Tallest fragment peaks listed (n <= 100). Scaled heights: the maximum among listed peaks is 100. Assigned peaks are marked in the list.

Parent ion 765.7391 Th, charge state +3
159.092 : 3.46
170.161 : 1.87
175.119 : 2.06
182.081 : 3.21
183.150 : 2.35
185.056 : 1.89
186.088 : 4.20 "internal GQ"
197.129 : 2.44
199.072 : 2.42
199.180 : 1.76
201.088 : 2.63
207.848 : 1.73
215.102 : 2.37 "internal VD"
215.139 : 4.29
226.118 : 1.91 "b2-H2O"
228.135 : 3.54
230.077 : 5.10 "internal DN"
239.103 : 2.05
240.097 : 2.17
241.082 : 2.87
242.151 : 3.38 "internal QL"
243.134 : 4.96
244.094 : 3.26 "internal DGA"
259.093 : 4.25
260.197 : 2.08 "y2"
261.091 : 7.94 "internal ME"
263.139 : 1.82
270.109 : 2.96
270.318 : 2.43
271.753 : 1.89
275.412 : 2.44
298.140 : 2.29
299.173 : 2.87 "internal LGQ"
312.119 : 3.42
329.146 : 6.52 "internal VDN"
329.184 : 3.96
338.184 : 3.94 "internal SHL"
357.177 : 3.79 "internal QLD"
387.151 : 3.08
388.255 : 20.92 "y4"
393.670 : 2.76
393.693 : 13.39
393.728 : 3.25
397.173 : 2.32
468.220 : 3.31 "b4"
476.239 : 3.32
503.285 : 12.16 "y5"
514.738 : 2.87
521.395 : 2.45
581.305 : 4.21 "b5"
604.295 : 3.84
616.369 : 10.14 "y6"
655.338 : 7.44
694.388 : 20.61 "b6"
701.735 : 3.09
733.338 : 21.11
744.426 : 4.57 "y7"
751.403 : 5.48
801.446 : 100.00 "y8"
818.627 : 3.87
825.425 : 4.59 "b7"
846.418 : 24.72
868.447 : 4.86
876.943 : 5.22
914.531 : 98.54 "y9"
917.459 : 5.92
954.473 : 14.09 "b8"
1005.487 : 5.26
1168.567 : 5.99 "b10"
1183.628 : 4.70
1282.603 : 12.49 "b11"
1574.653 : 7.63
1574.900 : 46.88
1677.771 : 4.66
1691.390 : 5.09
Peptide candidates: {"DKSHLIMEVDNVLGQLDGALK": "99%"}
Molecular formula: C99H167N27O33S; Calculated monoisotopic mass: 2294.1940 Da; Precursor error: +0.6 ppm; Explained intensity: 58%; Measured neutral mass: 2294.195 Da

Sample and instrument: The sample derives from Schistosoma mansoni. Recorded for this sample: material: esophageal fragment; time: adult, 45 days after mouse infection. Proteolysis was carried out with trypsin.